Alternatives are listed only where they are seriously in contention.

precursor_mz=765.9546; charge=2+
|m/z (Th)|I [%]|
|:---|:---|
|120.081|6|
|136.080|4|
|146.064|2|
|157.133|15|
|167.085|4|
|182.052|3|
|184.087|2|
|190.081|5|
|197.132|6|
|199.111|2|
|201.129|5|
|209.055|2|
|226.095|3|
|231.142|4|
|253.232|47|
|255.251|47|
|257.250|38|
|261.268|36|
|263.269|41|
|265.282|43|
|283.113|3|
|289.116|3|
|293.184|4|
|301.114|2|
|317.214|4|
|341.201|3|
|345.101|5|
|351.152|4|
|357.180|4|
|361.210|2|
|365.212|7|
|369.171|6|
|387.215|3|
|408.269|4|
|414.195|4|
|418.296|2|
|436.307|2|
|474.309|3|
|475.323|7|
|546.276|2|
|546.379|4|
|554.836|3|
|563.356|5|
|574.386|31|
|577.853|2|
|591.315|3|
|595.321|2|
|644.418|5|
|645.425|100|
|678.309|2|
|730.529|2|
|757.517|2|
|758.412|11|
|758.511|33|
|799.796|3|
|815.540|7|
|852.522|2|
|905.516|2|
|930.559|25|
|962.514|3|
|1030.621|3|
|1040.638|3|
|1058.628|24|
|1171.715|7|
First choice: [TMTpro]-IGVAIGDQILDL 99%
PTMs: a TMTpro tag on the N-terminus | Calculated monoisotopic mass: 1529.8989 Da | Error: -2.8 ppm | Matched intensity: 36% | Bond coverage: 9 of 11 | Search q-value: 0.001 | Precursor neutral mass: 1529.895 Da
Assignments:
mz,ion
301.114,internal GDQ
357.180,internal DQI
418.296,b1
475.323,b2
574.386,b3
645.425,b4
758.511,b5
815.540,b6
930.559,b7
1030.621,a8
1058.628,b8
1171.715,b9

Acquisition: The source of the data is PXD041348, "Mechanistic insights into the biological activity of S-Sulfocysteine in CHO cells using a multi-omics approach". Material from Cricetulus griseus was analysed. The digesting enzyme was trypsin. For these measurements the instrument was timsTOF Pro.